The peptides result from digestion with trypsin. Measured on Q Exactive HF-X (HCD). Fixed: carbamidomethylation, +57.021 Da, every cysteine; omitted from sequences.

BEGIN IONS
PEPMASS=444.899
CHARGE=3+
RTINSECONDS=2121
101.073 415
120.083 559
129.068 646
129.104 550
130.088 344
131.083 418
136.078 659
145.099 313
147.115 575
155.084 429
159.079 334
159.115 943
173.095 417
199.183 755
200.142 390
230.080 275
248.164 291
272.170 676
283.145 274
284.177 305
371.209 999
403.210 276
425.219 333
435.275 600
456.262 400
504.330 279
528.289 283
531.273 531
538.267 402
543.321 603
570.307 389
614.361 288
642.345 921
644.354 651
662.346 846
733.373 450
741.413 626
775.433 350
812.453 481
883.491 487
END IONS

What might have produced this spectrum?
- ASVNDLYHNATK | very likely

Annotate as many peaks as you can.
[(147.115, "y1"), (248.164, "y2"), (570.307, "y5"), (733.373, "y6"), (538.267, "y9^2"), (159.079, "b2"), (129.104, "y1-H2O"), (130.088, "y1-NH3"), (131.083, "a2"), (136.078, "imm(Y)")]